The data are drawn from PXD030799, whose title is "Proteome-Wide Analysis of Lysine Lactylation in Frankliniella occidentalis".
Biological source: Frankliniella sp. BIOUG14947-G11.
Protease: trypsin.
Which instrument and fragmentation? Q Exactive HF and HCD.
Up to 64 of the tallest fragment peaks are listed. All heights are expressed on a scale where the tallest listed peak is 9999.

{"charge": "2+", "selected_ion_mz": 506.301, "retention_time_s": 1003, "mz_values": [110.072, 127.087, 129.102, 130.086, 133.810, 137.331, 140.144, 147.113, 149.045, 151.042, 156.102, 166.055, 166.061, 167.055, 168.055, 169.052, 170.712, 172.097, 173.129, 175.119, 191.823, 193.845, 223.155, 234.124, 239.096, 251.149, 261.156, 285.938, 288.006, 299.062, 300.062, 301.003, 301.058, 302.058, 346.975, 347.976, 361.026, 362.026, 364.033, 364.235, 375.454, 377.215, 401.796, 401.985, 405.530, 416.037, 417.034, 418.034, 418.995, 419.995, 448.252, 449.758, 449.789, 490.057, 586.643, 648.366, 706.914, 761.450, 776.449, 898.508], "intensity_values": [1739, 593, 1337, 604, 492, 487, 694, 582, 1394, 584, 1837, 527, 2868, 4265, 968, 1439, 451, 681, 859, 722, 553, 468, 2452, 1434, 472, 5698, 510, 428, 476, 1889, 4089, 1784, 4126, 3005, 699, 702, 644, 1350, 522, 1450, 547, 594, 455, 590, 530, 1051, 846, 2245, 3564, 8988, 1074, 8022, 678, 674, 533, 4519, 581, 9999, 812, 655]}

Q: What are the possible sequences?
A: IHIK(lac)ATTR
Probability: 90%

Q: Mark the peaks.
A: 110.072 imm(H) | 175.119 y1 | 223.155 a2 | 251.149 b2 | 364.235 b3 | 377.215 y3 | 448.252 y4 | 449.758 y7++ | 648.366 y5 | 761.450 y6 | 898.508 y7

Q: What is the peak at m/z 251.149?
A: That peak, m/z 251.149, is b2: the first 2 residues (IH), charge 1+.

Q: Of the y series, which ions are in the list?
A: y1, y3, y4, y5, y6 and y7.

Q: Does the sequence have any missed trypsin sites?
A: No missed sites.